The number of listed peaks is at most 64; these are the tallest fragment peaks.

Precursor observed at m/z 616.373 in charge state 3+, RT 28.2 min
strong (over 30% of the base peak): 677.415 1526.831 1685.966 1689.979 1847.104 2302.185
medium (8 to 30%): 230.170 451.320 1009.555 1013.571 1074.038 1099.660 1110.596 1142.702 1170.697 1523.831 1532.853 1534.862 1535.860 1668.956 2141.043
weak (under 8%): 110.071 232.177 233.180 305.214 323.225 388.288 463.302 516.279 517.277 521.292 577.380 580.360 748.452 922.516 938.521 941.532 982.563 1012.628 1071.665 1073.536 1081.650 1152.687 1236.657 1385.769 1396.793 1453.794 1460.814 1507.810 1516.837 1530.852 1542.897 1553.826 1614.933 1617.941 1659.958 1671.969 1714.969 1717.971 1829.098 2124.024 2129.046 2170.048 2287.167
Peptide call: (+304.21)-K(+304.21)TSSSAPEK(+304.21)
Probability correct: 99%
PTMs: a TMTpro tag on the N-terminus, a TMTpro tag on K1 and a TMTpro tag on K9
Theoretical neutral mass: 1846.0982 Da
Cleavages seen: 8 of 8
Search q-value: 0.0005
Source protein: Protein bassoon (Bsn, O88778)
Specificity: one end was not made by the enzyme
Fragment matches: 305.214 = whole tag | 451.320 = y1 | 463.302 = b3^2+ | 580.360 = y2 | 677.415 = y3 | 748.452 = y4 | 922.516 = y6 | 1009.555 = y7 | 1012.628 = b4 | 1071.665 = a5 | 1081.650 = b5-18 | 1099.660 = b5 | 1110.596 = y8 | 1142.702 = a6 | 1152.687 = b6-18 | 1170.697 = b6 | 1396.793 = b8 | 1847.104 = precursor

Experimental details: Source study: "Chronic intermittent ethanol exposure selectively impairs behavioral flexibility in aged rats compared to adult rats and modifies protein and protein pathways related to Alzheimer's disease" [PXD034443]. Origin (species): Rattus norvegicus. Experimental condition: material: hippocampus; time: aged (70 weeks old at start); tmt mix: ethanol gavage and water gavage rats; fraction: 10. Digestion enzyme: trypsin. Spectrometer: Q Exactive HF.